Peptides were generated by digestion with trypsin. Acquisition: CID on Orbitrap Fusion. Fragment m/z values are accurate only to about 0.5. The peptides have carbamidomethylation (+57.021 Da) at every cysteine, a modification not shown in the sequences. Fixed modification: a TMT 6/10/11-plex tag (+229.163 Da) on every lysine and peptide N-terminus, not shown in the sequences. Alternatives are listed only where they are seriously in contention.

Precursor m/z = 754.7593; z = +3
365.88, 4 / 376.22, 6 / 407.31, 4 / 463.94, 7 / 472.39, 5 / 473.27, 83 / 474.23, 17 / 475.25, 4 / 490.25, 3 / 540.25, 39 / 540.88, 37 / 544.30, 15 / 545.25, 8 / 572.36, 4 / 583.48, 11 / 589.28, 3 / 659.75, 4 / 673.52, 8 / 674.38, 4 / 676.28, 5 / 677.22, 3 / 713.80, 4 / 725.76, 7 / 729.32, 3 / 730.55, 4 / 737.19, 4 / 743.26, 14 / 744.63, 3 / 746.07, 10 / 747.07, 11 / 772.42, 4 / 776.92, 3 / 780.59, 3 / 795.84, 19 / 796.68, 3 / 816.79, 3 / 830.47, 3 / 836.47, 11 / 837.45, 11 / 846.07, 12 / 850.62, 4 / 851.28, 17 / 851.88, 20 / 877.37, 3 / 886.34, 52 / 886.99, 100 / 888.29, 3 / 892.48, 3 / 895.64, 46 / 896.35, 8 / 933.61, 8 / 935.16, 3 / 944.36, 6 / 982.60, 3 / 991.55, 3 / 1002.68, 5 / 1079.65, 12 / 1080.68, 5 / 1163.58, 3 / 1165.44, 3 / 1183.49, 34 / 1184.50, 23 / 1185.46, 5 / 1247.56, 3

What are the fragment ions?
376.22 = y1 | 473.27 = y2 | 572.36 = y3 | 673.52 = y4 | 772.42 = y5 | 982.60 = y7 | 1079.65 = y8 | 540.25 = y8 2+ | 676.28 = b4 | 836.47 = b5 | 933.61 = b6 | 1183.49 = b8 | 746.07 = b11 2+ | 795.84 = b12 2+ | 846.07 = b13 2+ | 895.64 = b14 2+ | 583.48 = b8-H2O 2+ | 886.34 = b14-H2O 2+ | 474.23 = y2 iso1 | 674.38 = y4 iso1 | 1080.68 = y8 iso1 | 1184.50 = b8 iso1

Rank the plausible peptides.
EFAVCPSYPPIVTVPK
Reliability: very high, 99%
Competing matches: none in contention

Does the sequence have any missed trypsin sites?
No missed sites.

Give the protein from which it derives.
Myotubularin-related protein 9 (MTMR9, Q96QG7), residues 151 to 166.

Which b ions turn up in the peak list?
b4, b5, b6, b8, b11, b12, b13 and b14.

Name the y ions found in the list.
y1, y2, y3, y4, y5, y7 and y8.